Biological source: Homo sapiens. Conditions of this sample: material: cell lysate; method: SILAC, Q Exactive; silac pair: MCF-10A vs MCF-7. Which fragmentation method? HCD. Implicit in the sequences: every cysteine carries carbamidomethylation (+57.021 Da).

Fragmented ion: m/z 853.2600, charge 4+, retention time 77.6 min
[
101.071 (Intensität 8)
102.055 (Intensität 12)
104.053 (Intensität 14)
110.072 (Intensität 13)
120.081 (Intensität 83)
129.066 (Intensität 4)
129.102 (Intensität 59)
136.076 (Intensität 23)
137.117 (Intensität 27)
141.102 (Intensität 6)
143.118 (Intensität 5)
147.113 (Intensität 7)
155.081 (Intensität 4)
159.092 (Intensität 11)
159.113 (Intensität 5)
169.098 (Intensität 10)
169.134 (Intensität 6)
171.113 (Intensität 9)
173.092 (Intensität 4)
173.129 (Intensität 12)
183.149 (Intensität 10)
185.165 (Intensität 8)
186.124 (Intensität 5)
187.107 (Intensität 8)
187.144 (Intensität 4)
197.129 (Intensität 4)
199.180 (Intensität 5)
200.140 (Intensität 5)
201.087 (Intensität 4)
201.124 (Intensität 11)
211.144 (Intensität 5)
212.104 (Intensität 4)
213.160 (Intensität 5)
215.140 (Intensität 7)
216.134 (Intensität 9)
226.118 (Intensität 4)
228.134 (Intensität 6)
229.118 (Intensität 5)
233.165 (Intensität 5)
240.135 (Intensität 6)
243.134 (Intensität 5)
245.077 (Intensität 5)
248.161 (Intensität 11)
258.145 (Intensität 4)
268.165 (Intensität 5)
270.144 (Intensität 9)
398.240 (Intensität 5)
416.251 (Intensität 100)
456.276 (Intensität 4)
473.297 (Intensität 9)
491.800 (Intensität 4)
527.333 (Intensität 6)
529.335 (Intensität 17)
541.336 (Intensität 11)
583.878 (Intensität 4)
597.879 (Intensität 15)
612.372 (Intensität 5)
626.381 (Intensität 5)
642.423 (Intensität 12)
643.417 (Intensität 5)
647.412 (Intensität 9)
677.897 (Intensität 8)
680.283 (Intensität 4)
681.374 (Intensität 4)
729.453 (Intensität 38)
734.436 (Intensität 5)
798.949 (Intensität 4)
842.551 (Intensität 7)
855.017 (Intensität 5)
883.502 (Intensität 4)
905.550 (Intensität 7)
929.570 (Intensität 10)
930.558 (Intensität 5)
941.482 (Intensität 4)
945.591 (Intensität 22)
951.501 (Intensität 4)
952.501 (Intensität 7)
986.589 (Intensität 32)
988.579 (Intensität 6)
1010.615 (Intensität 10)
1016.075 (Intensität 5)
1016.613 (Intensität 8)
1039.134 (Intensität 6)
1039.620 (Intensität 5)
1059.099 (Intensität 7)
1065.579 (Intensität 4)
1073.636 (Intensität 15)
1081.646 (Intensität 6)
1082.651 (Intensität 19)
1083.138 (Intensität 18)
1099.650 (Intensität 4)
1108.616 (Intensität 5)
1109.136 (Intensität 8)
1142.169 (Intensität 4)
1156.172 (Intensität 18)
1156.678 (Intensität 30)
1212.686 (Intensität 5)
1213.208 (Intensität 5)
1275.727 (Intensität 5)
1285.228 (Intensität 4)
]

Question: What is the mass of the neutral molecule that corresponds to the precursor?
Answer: (m/z − 1.00728) × 4 = 3409.011 Da.

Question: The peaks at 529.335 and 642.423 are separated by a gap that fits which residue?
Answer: The difference is 113.088, which corresponds to leucine or isoleucine (L/I), residue mass 113.084.

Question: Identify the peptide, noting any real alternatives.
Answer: VSKPTLKEVVIVSATRTPIGSFLGSLSLLPATK
How sure: confident
Competing matches: none found

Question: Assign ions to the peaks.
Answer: 102.055 imm(E) | 120.081 imm(F) | 129.102 y1-H2O | 143.118 IG-CO internal | 147.113 y1 | 155.081 AT-H2O internal | 159.113 a2 | 169.098 b2-H2O | 171.113 IG internal | 173.092 AT internal | 173.129 SL-CO internal | 183.149 PI-CO internal | 185.165 VI-CO internal | 187.107 b2 | 187.144 TL-CO internal | 197.129 TL-H2O internal | 201.124 SL internal | 211.144 PI internal | 213.160 VI internal | 215.140 TL internal | 216.134 SK internal | 229.118 EV internal | 240.135 KE-H2O internal | 248.161 y2 | 258.145 KE internal | 268.165 PIG internal | 270.144 PAT internal | 398.240 y4-H2O | 416.251 y4 | 456.276 y9-H2O^2+ | 491.800 b9^2+ | 529.335 y5 | 541.336 b10^2+ | 597.879 b11^2+ | 626.381 b6 | 642.423 y6 | 647.412 b12^2+ | 729.453 y7 | 842.551 y8 | 855.017 b16^2+ | 905.550 b17^2+ | 929.570 y9 | 986.589 y10 | 1010.615 b19^2+ | 1039.134 b20^2+ | 1059.099 y21^2+ | 1073.636 b21-H2O^2+ | 1081.646 b10 | 1082.651 b21^2+ | 1099.650 y22-H2O^2+ | 1108.616 y22^2+ | 1156.172 b22^2+ | 1156.678 y23-NH3^2+ | 1275.727 b25-H2O^2+

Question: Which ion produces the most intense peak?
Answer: m/z 416.251 is labelled y4, which refers to the last 4 residues (PATK), charge 1+.

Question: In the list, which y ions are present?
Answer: y1, y2, y4, y5, y6, y7, y8, y9, y10, y21 and y22.